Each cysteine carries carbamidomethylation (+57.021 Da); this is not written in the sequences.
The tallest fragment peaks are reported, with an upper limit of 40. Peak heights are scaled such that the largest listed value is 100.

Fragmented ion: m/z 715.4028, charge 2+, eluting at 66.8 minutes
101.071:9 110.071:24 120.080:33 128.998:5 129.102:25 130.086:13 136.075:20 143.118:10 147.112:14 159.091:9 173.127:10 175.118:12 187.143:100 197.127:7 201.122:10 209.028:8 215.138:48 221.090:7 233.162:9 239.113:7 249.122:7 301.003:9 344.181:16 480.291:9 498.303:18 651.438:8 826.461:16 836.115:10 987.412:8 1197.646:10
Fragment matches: y1 147.11; y4 498.30; b2 215.14; b3 344.18; y1-H2O 129.10; y1-NH3 130.09; y4-H2O 480.29; y10-H2O 1197.65; b2-H2O 197.13; a2 187.14; int(LS-CO) 173.13; int(LS) 201.12; int(HT) 239.11; immonium Q 101.07; immonium H 110.07; immonium F 120.08
Candidate: TLEFLSQIHTLK
ID confidence: probable, 90%
Elemental formula: C66H108N16O19 | Calculated mass: 1428.7977 Da | Precursor mass error: -4.6 ppm | Backbone bonds with an ion: 4 of 11 | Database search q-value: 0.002 | From protein: Putative Helicase (C-terminal) (NITMOv2_2415, A0A0K2GCZ6) | Taxon: Nitrospira moscoviensis | Observed mass: 1428.791 Da | Stretches of unproven order: T1-L2, F4-I8, H9-L11

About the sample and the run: The sample under study is from Nitrospira moscoviensis. Conditions of this sample: run type: fraction series; strain: M-1; genome: NZ_CP011801.1; material: cells; medium: NOB mineral salts medium with nitrite; setting: membrane bioreactor, steady state; extract: soluble protein fraction, high pH reversed-phase fractionated; fraction: high pH fraction 8. Enzyme used for proteolysis: trypsin. Note that the instrument was Q Exactive.